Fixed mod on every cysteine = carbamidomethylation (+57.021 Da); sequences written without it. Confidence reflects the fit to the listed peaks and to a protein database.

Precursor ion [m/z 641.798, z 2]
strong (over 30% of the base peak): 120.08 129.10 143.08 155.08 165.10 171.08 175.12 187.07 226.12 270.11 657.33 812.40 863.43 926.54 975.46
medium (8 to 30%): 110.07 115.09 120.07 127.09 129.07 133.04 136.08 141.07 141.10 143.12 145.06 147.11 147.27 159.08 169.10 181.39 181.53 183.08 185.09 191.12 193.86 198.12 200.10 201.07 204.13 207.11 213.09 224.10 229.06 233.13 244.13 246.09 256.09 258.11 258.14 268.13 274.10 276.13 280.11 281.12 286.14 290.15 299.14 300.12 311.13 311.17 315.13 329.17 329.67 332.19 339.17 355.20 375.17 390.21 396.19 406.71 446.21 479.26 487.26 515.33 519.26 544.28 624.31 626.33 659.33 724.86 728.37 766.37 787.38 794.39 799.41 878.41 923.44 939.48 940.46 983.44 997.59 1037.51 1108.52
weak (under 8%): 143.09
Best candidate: MNPQS(fo)AFFQGK
Assignment confidence: 90%
Next best: none
Modifications: formylation on S5
Chemical formula: C57H83N15O17S
Theoretical neutral mass: 1281.5812 Da
Matched intensity: 19%
Backbone bonds with an ion: 8 of 10
Precursor neutral mass: 1281.581 Da
Residues the ladder does not order: M1-N2, S5-A6
Ion assignments: immonium F 120.08 | y1-18 129.10 | y7 812.40 | y9 1037.51 | y9^2 519.26 | y2 204.13 | b2-17 229.06 | y8 940.46 | y3 332.19 | y4 479.26 | y8-17 923.44 | y7^2 406.71 | y1 147.11 | y7-18 794.39 | b2 246.09 | y5 626.33

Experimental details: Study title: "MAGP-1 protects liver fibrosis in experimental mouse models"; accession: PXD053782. This sample is of Mus musculus origin. The study asks how loss of the microfibril protein MFAP-2 affects the extracellular matrix in fibrotic mouse liver. Livers from Mfap2 knockout mice and wild-type littermates, both given carbon tetrachloride (CCl4) for 8 weeks, were decellularized, and the insoluble matrisome of the scaffolds was compared by label-free proteomics. For digestion, trypsin was used. Fragmentation was carried out by HCD, with LTQ Orbitrap Elite as the instrument.